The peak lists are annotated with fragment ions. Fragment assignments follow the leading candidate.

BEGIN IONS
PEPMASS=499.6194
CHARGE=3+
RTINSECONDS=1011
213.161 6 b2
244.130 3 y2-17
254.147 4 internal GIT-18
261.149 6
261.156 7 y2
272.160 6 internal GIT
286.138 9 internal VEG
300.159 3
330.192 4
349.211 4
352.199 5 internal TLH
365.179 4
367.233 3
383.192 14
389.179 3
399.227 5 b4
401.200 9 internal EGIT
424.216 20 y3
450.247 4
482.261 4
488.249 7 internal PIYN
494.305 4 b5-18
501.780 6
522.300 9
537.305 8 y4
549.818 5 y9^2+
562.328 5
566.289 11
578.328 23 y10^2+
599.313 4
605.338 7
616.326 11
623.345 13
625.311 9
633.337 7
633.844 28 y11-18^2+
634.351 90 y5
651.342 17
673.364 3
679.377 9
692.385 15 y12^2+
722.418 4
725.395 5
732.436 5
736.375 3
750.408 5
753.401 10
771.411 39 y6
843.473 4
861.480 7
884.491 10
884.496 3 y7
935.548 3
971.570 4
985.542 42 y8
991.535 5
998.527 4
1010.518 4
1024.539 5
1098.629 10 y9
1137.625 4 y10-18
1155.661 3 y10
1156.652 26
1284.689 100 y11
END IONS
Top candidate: LVEGITLHPIYNK
Confidence: 99%
Alternative assignments: none found
PTMs: none; Protein: Methylmalonyl-CoA mutase (Amuc_1984, B2UNS9); Protein positions: 46-58; Species: Akkermansia muciniphila; Measured neutral mass: 1495.836 Da

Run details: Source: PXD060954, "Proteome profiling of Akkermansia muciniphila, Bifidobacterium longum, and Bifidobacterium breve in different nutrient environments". The sample was prepared from Akkermansia muciniphila ATCC BAA-835. Recorded for this sample: strain: ATCC BAA-835; treatment: monoculture; medium: BHI base medium; material: cell pellet; time: 24 h. The proteins were cleaved with trypsin. The instrument in this experiment was timsTOF Pro.